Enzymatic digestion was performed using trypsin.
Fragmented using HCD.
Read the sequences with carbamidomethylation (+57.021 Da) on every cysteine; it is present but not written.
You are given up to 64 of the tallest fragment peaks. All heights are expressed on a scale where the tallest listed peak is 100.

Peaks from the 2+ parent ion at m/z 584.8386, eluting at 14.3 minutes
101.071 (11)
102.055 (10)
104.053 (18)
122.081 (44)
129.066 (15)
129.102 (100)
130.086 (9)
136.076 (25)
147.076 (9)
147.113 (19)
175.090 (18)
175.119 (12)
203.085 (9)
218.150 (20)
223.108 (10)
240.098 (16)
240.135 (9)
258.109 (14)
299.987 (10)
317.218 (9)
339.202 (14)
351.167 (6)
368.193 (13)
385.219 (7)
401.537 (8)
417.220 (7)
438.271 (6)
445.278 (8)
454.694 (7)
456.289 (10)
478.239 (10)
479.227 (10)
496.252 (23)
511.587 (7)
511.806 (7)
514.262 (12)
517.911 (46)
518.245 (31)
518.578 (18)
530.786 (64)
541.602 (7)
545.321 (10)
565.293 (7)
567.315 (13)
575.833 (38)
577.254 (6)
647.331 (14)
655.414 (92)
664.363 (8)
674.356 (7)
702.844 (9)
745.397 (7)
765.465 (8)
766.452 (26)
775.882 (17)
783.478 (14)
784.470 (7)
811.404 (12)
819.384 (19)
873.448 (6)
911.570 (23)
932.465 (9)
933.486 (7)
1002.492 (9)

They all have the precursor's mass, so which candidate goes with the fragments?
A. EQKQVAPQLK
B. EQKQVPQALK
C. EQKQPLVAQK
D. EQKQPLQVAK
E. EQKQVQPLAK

Option D.

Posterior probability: 99%
Peak identities:
imm(Q): 101.071
a1: 102.055
y1-H2O: 129.102
y1-NH3: 130.086
y1: 147.113
y2: 218.150
b2-H2O: 240.098
b2: 258.109
y3: 317.218
internal QPL: 339.202
b3-H2O: 368.193
internal QKQ: 385.219
internal PLQV: 438.271
y4: 445.278
y8++: 456.289
b4-H2O: 496.252
y9-NH3++: 511.806
b4: 514.262
precursor-H2O++: 575.833
y6: 655.414
y7-NH3: 766.452
y7: 783.478
y8: 911.570
Further peaks fit a co-eluting peptide: MAEQYKEQAEKGNAR [z=3] - y1 175.119, b2 203.085, y4 417.220, y5 545.321, y6 674.356, y7 745.397, y9 1002.492